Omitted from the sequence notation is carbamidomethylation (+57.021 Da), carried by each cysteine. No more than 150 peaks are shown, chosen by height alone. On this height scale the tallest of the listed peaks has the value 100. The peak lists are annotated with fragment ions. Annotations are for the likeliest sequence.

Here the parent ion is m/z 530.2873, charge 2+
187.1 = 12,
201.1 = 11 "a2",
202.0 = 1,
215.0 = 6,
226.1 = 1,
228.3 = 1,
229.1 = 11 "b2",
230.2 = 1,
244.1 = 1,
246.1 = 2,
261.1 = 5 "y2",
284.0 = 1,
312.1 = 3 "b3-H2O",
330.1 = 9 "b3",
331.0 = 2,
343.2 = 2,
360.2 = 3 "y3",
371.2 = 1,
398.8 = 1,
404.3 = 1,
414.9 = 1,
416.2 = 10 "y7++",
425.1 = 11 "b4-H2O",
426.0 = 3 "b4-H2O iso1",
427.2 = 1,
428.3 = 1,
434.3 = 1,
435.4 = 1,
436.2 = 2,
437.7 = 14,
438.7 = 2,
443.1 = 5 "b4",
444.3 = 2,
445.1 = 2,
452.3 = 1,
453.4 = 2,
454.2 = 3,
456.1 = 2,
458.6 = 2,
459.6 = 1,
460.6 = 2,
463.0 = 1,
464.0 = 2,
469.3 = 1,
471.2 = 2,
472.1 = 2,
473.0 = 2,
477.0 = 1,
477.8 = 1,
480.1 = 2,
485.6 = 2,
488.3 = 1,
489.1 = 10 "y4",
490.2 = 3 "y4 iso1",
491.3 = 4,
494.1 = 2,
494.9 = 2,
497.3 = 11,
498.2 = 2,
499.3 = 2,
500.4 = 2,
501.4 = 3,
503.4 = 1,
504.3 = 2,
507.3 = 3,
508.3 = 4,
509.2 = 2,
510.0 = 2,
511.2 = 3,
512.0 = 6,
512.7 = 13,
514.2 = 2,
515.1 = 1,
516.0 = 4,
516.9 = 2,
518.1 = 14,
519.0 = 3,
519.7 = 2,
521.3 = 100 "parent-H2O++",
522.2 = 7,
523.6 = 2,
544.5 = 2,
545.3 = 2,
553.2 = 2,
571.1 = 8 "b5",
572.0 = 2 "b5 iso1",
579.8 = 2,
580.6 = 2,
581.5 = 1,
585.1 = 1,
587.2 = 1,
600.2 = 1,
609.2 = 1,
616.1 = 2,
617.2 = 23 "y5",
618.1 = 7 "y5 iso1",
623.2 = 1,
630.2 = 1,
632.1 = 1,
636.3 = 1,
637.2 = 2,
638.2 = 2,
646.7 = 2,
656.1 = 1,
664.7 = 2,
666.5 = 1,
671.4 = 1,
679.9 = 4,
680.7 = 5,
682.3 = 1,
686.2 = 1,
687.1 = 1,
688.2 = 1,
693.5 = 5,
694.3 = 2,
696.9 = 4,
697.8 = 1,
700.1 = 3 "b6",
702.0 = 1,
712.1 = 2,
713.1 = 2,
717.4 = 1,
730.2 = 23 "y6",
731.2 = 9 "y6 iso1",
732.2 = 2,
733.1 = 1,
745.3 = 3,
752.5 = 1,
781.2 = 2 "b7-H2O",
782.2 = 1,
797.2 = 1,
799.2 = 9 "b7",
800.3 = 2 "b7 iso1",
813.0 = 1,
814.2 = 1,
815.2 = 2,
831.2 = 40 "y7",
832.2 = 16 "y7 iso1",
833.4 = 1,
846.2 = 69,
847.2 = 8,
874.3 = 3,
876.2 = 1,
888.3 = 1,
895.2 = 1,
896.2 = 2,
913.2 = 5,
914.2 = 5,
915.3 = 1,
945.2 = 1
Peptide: DLTLQEVNK
How sure: 0.99
Could also be: none in contention
Molecular formula: C45H78N12O17; Monoisotopic mass: 1058.5608 Da; Intensity explained: 47%; Bonds covered: 6 of 8; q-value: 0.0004; Residues the ladder does not order: D1-L2, N8-K9

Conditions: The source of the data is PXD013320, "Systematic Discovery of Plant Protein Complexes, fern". This sample is of Ceratopteris richardii origin. Sample conditions: run type: fraction series; material: frond extract; extract: native extract, size exclusion chromatography. The protein sample was treated with trypsin for digestion. Instrument: Orbitrap Fusion. Low-resolution MS/MS; allow 0.5 m/z on fragment masses.